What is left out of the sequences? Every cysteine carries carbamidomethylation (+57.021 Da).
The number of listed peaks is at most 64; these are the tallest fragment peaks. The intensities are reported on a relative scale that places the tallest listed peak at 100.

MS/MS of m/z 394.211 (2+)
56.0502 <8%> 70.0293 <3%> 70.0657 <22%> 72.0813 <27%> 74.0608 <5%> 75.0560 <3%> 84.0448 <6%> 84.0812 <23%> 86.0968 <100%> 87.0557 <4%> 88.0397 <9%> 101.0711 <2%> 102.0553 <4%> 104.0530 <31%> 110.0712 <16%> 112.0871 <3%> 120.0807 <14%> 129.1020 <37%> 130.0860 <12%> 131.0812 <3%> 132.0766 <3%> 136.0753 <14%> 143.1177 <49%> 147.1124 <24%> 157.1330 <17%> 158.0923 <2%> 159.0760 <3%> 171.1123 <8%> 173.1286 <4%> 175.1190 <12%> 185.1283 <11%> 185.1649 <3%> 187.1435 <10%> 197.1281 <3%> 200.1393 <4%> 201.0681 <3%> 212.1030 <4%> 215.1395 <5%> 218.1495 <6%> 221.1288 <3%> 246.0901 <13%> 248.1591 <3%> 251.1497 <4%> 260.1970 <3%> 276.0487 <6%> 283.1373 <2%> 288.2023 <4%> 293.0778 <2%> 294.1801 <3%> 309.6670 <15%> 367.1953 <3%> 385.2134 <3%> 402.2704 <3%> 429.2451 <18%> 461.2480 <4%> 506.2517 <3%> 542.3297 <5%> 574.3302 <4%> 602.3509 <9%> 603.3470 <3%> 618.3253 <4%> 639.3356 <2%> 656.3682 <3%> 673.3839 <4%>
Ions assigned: 147.1124 -> y1, 218.1495 -> y2, 429.2451 -> y4, 542.3297 -> y5, 656.3682 -> y6, 246.0901 -> b2, 129.1020 -> y1-H2O, 130.0860 -> y1-NH3, 200.1393 -> y2-H2O, 283.1373 -> int. PNA, 70.0657 -> Imm-P, 84.0812 -> Imm-K-NH3, 86.0968 -> Imm-L/I, 87.0557 -> Imm-N, 104.0530 -> Imm-M
Top hit: MNLPNAK - very strong, 99%
PTMs: none; Molecular formula: C33H58N10O10S; Calculated mass: 786.4058 Da; Backbone bonds with an ion: 5 of 6; Stretches of unproven order: P4-N5

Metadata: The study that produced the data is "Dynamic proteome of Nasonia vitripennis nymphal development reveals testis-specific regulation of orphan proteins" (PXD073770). Source species: Nasonia vitripennis. The proteins had been digested by trypsin. Instrument | Q Exactive HF.